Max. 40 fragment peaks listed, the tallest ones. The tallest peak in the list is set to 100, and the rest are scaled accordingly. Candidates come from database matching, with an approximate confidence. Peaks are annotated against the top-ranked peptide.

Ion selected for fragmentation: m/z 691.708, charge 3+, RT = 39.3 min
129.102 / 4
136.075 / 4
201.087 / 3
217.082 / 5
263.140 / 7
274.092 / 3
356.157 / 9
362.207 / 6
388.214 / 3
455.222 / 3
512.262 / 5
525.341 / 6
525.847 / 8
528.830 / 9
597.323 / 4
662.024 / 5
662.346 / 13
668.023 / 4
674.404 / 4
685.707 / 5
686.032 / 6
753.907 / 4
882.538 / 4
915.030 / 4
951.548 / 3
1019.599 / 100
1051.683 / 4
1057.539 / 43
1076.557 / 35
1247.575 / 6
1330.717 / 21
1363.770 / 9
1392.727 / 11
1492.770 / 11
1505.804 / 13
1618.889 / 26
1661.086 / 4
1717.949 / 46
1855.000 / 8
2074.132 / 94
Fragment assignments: y3+ +HEA 356.157, y4+ +V 455.222, y17++ 915.030, b9++ 512.262, b11++ +GL 597.323, b13+ +QA 1392.727, b14+ +I 1505.804, b15+ +L 1618.889, b16+ +V 1717.949, b17+ +H 1855.000, y2-H2O+ 201.087, a2+ 217.082, p-H2O+++ 685.707, p-NH3+++ 686.032
Leading candidate: DESGQKKLHGLQAILVHEA
Estimated probability: 0.90
Also possible: -
Mods: none
Formula: C90H149N27O29
Calculated monoisotopic mass: 2072.1015 Da
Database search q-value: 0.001
Protein's organism: Homo sapiens
Order not fixed by the main ion series: D1-E2, S3-H9, G10-L11, Q12-A13, E18-A19

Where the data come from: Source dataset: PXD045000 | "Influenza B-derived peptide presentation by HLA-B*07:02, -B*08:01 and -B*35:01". The sample analysed here came from Homo sapiens. The peptides were measured without protease digestion. Measured on Q Exactive.